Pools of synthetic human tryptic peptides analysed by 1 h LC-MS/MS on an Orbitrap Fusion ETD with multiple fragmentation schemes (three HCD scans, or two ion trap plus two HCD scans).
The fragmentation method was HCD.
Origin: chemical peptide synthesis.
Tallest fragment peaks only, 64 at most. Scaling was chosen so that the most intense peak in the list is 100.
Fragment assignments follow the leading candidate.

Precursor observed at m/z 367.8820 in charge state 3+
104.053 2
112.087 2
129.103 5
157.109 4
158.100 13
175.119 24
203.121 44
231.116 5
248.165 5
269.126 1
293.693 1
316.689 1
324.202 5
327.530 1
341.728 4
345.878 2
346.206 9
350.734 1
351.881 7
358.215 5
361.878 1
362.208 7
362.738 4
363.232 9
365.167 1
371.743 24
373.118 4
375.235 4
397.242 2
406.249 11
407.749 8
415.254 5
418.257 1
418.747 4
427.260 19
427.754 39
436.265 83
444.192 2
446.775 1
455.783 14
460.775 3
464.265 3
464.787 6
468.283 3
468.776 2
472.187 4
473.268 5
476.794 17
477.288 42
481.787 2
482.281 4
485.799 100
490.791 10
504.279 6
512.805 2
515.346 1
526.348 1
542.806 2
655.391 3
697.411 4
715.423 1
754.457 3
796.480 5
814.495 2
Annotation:
175.119  y1 +R
515.346  y4 +LAR
371.743  y6++ +AR
248.165  y6+++
436.265  y7++ +E
485.799  y8++ +V
324.202  y8+++
231.116  b2 +MV
464.265  b8++
157.109  y1-H2O
363.232  y6-NH3++
427.260  y7-H2O++
427.754  y7-NH3++
476.794  y8-H2O++
477.288  y8-NH3++
203.121  a2
361.878  precursor-H2O+++
362.208  precursor-NH3+++
104.053  Imm-M
112.087  Imm-R-NH3
Top candidate: MVEARLARR
ID confidence: 0.98
Competing matches: none close
Chemical formula: C45H84N18O12S
Theoretical neutral mass: 1100.6237 Da
Error: +0.4 ppm
Cleavages seen: 5 of 8
Order taken from the database: A4-R5, L6-R8